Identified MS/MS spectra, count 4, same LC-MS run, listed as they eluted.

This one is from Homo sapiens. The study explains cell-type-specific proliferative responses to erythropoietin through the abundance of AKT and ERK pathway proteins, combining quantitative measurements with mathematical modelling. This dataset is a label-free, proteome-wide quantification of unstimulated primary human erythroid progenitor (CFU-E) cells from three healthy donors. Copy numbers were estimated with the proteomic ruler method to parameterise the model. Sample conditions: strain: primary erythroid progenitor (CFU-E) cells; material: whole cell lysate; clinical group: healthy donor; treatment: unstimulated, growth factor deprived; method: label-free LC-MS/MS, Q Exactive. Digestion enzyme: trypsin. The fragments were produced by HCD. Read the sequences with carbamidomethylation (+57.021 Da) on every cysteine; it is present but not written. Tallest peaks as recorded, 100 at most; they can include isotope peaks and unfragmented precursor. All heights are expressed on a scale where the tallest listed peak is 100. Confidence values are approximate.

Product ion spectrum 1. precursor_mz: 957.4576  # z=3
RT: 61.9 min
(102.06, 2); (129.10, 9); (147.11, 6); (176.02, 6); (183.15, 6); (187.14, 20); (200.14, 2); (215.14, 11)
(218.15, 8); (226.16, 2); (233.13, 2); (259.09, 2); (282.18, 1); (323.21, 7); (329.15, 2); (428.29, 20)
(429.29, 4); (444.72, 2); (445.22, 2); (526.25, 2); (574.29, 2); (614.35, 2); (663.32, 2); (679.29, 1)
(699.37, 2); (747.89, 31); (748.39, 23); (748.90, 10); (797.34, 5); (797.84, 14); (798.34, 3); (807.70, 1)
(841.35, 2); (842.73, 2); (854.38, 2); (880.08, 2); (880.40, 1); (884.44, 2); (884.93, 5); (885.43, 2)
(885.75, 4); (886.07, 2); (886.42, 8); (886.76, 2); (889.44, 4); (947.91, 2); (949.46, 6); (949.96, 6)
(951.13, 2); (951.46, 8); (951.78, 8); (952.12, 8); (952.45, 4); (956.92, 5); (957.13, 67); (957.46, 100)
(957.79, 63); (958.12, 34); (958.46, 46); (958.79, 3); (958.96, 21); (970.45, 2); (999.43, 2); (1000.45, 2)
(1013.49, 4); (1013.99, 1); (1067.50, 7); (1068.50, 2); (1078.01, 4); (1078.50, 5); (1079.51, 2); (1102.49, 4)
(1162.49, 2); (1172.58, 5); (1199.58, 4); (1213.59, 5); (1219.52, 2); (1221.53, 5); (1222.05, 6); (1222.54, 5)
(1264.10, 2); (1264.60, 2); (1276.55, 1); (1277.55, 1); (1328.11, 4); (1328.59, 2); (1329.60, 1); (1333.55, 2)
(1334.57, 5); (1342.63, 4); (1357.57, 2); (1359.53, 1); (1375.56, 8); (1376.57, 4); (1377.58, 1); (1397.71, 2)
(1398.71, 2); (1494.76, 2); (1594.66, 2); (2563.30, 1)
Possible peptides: {"TLEENKEEEGSEPPKAETQEGEPIAK as its M+1 isotope": "probable, 90%"}
Modified residues: none | Chemical formula: C120H193N31O50 | Matched intensity: 67% | Backbone bonds with an ion: 13 of 25 | Precursor neutral mass: 2869.351 Da (M+1 peak)
Labelled peaks: 102.06 immonium E, 129.10 y1-H2O, 147.11 y1, 187.14 a2, 200.14 y2-H2O, 215.14 b2, 218.15 y2, 226.16 int. PK, 259.09 int. EE, 282.18 int. PIA, 323.21 int. PPK, 428.29 y4, 429.29 y4 iso1, 614.35 y6, 679.29 b12-H2O(2+), 699.37 y13(2+), 747.89 y14(2+), 748.39 y14(2+) iso1, 748.90 y14(2+) iso2, 842.73 y23(3+), 884.44 y17(2+), 884.93 b16(2+), 885.43 b16(2+) iso1, 885.75 y24(3+), 886.07 y24(3+) iso1, 951.13 p-H2O(3+), 951.46 p-NH3(3+), 957.13 p(3+), 957.46 p(3+) iso1, 957.79 p(3+) iso2, 958.12 p(3+) iso3, 1013.49 y19(2+), 1013.99 y19(2+) iso1, 1078.01 y20(2+), 1102.49 b9, 1172.58 y11, 1221.53 b22(2+), 1328.11 y24(2+), 1357.57 b12-H2O, 1375.56 b12, 1376.57 b12 iso1, 1377.58 b12 iso2, 1397.71 y13, 1398.71 y13 iso1, 1494.76 y14

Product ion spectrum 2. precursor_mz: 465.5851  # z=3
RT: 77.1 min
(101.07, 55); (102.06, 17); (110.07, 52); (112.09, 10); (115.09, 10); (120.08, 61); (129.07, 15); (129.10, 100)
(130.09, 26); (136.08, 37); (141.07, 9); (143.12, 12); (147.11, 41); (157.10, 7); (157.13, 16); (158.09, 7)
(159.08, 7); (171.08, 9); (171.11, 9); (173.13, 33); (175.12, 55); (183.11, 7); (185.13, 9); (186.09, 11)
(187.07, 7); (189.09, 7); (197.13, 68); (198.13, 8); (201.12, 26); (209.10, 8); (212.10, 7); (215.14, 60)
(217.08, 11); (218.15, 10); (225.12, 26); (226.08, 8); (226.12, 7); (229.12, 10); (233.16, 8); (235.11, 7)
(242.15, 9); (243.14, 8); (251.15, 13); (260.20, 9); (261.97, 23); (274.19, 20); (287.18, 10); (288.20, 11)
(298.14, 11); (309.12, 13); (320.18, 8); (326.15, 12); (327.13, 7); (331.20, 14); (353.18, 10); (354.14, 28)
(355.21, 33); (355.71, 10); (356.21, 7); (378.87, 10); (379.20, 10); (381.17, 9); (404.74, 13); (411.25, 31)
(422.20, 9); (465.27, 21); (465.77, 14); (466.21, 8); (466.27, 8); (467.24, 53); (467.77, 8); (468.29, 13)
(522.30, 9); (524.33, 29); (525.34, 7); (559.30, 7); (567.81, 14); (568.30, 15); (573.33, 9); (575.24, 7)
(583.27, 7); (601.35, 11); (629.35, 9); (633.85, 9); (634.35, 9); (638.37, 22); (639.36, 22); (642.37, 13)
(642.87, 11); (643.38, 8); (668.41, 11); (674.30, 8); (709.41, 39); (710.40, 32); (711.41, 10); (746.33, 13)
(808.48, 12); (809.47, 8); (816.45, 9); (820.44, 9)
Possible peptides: {"ELQN(+0.98)TVANLHVR": "confident, 98%"}
Modified residues: deamidation on N4 | Chemical formula: C59H99N19O20 | Matched intensity: 31% | Backbone bonds with an ion: 8 of 11 | Precursor neutral mass: 1393.733 Da
Labelled peaks: 101.07 immonium Q, 102.06 a1, 110.07 immonium H, 112.09 immonium R-NH3, 158.09 y1-NH3, 175.12 y1, 215.14 a2, 225.12 b2-H2O, 243.14 b2, 274.19 y2, 353.18 b3-H2O, 355.21 y6(2+), 404.74 y7(2+), 411.25 y3, 524.33 y4, 567.81 y10-H2O(2+), 568.30 y10-NH3(2+), 638.37 y5, 709.41 y6, 808.48 y7, 809.47 y7 iso1

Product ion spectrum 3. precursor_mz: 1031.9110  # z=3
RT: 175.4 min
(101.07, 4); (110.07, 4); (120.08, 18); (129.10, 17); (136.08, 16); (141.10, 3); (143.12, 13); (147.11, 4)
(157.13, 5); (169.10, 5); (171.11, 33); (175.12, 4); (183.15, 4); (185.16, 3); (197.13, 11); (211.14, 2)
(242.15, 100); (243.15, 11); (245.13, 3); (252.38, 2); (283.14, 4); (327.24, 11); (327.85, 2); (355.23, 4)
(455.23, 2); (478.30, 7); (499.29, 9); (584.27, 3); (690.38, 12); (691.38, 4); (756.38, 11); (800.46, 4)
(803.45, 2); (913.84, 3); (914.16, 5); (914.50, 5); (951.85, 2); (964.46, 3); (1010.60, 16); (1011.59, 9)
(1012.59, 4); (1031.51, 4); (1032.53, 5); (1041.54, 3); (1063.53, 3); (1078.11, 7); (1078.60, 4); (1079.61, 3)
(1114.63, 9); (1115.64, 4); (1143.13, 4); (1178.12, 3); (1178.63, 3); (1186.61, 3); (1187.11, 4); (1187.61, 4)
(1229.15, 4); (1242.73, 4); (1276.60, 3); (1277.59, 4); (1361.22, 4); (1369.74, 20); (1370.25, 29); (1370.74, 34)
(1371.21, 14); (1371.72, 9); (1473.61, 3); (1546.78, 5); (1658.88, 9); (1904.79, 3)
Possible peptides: {"GIALPANTAEGLLNVIGMDKPLTLPDFLAK as its M+1 isotope": "probable, 90%"}
Modified residues: none | Chemical formula: C141H234N34O41S | Matched intensity: 60% | Backbone bonds with an ion: 8 of 29 | Precursor neutral mass: 3092.711 Da (M+1 peak)
Labelled peaks: 120.08 immonium F, 129.10 y1-H2O, 141.10 int. PA-CO, 143.12 a2, 147.11 y1, 169.10 int. PA, 171.11 b2, 183.15 int. LP-CO, 211.14 int. LP, 242.15 b3, 243.15 b3 iso1, 283.14 int. PAN, 327.24 a4, 355.23 b4, 455.23 int. PANTA, 478.30 y4, 584.27 int. PANTAE, 690.38 y6, 691.38 y6 iso1, 1078.11 y20(2+), 1242.73 y11, 1361.22 y26-NH3(2+), 1369.74 y26(2+), 1370.25 y26(2+) iso1, 1370.74 y26(2+) iso2

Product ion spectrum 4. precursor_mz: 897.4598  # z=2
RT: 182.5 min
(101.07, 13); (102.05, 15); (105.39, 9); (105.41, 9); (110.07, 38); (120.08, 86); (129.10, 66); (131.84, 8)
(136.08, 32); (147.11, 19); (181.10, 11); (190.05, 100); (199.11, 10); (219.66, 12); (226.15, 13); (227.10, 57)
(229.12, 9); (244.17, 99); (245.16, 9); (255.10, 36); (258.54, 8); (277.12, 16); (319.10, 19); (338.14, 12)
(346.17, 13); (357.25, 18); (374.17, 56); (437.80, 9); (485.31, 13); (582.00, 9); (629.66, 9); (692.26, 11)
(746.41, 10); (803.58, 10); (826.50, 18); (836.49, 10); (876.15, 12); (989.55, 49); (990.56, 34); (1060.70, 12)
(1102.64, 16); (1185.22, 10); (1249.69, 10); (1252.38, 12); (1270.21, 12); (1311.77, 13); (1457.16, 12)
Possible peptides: {"(+42.01)-M(+15.99)EPEFLYDLLQLPK": "confident, 99%"}
Modified residues: acetylation on the N-terminus and oxidation on M1 | Chemical formula: C84H128N16O25S | Matched intensity: 74% | Backbone bonds with an ion: 9 of 13 | Precursor neutral mass: 1792.905 Da
Labelled peaks: 101.07 immonium Q, 102.05 immonium E, 120.08 immonium F, 129.10 y1-H2O, 136.08 immonium Y, 147.11 y1, 190.05 b1, 199.11 int. EP-CO, 226.15 y2-H2O, 227.10 int. EP, 229.12 int. DL, 244.17 y2, 255.10 b2-CH4SO, 277.12 int. EF, 319.10 b2, 357.25 y3, 374.17 int. PEF, 485.31 y4, 692.26 b5, 826.50 y7, 989.55 y8, 990.56 y8 iso1, 1102.64 y9